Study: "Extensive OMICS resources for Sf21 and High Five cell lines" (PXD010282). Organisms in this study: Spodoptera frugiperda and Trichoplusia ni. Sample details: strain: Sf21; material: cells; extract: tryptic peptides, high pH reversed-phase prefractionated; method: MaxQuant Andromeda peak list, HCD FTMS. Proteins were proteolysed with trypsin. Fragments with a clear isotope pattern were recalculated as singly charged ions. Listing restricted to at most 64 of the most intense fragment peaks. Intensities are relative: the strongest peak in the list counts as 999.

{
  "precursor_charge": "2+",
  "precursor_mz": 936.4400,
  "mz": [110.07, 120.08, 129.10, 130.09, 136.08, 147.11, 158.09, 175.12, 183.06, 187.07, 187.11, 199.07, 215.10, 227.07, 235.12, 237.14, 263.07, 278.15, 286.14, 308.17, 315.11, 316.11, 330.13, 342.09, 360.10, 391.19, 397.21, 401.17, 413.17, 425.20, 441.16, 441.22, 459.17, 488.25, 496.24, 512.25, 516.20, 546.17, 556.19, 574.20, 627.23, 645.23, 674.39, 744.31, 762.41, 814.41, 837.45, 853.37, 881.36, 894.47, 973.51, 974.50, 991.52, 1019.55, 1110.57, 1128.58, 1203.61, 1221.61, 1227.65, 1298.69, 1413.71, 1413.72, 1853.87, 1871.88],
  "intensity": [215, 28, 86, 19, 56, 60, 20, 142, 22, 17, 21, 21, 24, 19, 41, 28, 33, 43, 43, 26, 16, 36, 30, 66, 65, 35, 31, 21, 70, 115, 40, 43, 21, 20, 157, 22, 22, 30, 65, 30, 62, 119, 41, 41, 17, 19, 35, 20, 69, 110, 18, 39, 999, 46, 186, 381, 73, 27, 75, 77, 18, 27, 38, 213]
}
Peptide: EN[Deamidated]DVDAVHPGYGLLSER
Reliability: almost certain
Mods: deamidation on N2
Intensity explained: 77%
Peak assignments: y9 991.52, y10 1128.58, immonium H 110.07, p 1871.88, y10-H2O 1110.57, y1 175.12, b6 645.23, y8 894.47, y12 1298.69, y11 1227.65, b8 881.36, b3-H2O 342.09, b5-H2O 556.19, b3 360.10, b6-H2O 627.23, immonium Y 136.08, internal VDA 286.14, b7 744.31, y6 674.39, internal HP 235.12, b4-H2O 441.16, y9-NH3 974.50, y7 837.45, y3 391.19, internal N[Deamidated]DV 330.13, b5 574.20, internal VH 237.14, internal AVH 308.17, internal DV 215.10, b4 459.17, internal DV-CO 187.11, internal DVDA 401.17, internal PGYGL 488.25, a8 853.37, y1-NH3 158.09, b2-H2O 227.07, y15^2 814.41, y9-H2O 973.51, y13 1413.71, internal DA 187.07